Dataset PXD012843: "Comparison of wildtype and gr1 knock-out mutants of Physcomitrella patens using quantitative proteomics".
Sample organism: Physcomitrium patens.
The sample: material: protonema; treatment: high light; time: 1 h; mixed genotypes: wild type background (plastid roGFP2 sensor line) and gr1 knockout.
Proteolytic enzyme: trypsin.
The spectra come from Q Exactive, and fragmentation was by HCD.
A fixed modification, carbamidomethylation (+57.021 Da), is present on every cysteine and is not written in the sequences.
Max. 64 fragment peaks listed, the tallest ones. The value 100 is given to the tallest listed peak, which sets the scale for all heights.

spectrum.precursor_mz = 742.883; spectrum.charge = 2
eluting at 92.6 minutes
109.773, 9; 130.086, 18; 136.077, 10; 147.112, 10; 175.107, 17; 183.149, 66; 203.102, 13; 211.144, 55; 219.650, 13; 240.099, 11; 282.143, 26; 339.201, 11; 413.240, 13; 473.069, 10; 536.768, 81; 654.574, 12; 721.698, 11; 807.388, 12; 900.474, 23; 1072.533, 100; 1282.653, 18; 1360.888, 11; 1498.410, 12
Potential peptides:
1) TTPLPLQNEDAASK | possible, 60%
2) anything else | possible, 40%
Fragment annotation:
109.773, 9 n/a; 130.086, 18 y1-NH3; 136.077, 10 n/a; 147.112, 10 y1; 175.107, 17 a2; 183.149, 66 PL-CO internal; 203.102, 13 b2; 211.144, 55 PL internal; 219.650, 13 n/a; 240.099, 11 n/a; 282.143, 26 b3-H2O; 339.201, 11 PLQ internal; 413.240, 13 b4; 473.069, 10 n/a; 536.768, 81 y10²⁺; 654.574, 12 n/a; 721.698, 11 n/a; 807.388, 12 n/a; 900.474, 23 n/a; 1072.533, 100 y10; 1282.653, 18 y12; 1360.888, 11 n/a; 1498.410, 12 n/a